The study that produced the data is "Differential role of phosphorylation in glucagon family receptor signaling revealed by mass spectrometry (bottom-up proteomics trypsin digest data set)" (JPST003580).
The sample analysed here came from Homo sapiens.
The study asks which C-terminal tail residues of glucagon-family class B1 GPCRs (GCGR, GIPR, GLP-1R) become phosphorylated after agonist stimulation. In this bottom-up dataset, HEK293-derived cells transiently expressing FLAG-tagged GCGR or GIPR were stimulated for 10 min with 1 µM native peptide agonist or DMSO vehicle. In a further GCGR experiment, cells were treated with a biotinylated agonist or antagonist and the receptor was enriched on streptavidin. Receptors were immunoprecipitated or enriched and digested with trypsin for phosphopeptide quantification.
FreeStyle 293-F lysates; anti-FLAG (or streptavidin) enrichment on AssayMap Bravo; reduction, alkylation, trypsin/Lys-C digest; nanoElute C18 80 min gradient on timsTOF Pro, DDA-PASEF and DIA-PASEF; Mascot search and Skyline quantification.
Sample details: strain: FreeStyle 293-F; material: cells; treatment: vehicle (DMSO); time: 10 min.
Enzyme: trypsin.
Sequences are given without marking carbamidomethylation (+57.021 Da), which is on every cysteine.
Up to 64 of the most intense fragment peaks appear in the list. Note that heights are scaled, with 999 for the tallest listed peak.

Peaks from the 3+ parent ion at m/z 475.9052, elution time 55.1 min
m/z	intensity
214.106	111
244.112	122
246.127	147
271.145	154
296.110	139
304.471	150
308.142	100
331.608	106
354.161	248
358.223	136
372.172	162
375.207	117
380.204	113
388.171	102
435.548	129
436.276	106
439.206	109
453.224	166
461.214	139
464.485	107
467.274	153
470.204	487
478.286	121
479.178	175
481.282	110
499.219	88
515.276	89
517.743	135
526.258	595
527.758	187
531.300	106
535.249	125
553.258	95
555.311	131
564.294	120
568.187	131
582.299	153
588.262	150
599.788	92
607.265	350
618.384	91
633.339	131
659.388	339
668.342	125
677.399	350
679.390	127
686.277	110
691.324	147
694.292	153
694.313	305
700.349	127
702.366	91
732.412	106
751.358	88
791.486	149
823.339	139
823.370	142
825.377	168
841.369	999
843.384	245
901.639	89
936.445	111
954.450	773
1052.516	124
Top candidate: NLFPLFSHYCK
Est. probability: 99%
Modified residues: only the fixed ones; Elemental formula: C68H96N16O16S; Monoisotopic mass: 1424.6911 Da; Mass error: +1.9 ppm; Protein match: RAD50-interacting protein 1 (RINT1, Q6NUQ1); Protein positions: 711-721
Ion assignments: b_3 375.21, y_3 470.20, y_8-NH3 2+ 517.74, y_8 2+ 526.26, y_9 2+ 599.79, y_4 607.27, y_5 694.29, b_6 732.41, y_6-H2O 823.37, y_6 841.37, y_7-H2O 936.45, y_7 954.45